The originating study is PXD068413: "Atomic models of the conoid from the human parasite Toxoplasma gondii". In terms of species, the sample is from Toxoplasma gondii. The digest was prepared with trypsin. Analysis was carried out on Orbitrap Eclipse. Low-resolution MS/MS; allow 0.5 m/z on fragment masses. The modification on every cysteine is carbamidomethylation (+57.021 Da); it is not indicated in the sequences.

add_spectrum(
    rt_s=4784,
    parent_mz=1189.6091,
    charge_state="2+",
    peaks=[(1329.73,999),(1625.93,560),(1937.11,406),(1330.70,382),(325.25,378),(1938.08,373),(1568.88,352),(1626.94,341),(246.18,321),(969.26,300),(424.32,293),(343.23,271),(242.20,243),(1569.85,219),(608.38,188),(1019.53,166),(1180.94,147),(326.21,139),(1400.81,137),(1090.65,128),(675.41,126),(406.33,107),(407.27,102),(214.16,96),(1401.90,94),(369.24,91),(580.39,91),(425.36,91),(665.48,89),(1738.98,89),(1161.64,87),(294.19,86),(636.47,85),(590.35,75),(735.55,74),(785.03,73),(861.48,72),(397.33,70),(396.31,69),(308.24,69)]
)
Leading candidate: QLTVPTLGPAAPAAAGTGEAWGDAR
Assignment confidence: confident
Alternatives: none
PTMs: none | Formula: C104H164N30O34 | Matched intensity: 84% | Cleavages seen: 14 of 24 | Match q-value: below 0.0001 | Protein's organism: Toxoplasma gondii | Measured neutral mass: 2377.204 Da
Assignments: a2 214.16; b2 242.20; y2 246.18; b3-H2O 325.25; b3 343.23; b4-H2O 424.32; y14^2 665.48; y6 675.41; b7-H2O 735.55; y17^2 785.03; y8 861.48; y21^2 969.26; y10 1019.53; y11 1090.65; y12 1161.64; precursor-H2O^2 1180.94; y14 1329.73; y14 M+1 1330.70; y15 1400.81; y15 M+1 1401.90; y17 1568.88; y17 M+1 1569.85; y18 1625.93; y18 M+1 1626.94; y19 1738.98; y21 1937.11; y21 M+1 1938.08